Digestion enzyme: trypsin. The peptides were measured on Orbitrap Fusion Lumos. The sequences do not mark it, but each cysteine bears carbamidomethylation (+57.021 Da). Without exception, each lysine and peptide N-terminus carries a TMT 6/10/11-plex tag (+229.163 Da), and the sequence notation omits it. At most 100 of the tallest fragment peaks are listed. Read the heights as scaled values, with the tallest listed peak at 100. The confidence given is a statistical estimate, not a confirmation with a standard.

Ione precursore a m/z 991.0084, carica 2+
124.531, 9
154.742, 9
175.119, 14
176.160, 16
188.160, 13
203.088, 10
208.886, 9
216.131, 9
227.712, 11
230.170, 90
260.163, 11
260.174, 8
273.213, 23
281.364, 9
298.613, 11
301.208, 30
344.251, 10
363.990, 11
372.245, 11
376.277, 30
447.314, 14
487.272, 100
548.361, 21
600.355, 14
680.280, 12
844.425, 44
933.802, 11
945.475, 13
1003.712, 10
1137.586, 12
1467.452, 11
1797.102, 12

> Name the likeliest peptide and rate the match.
AADLEDTTEEETAK
Confidence in the match: 99%

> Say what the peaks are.
- 487.272: b3
- 230.170: tag ion
- 844.425: b6
- 376.277: y1
- 301.208: b1
- 273.213: a1
- 548.361: y3
- 600.355: b4
- 447.314: y2
- 945.475: b7
- 1137.586: y8
- 372.245: b2
- 344.251: a2

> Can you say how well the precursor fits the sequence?
A theoretical m/z of 991.0043 puts the error at +4.1 ppm.

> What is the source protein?
SRSF protein kinase 2 (Srpk2, O54781), residues 325 to 338.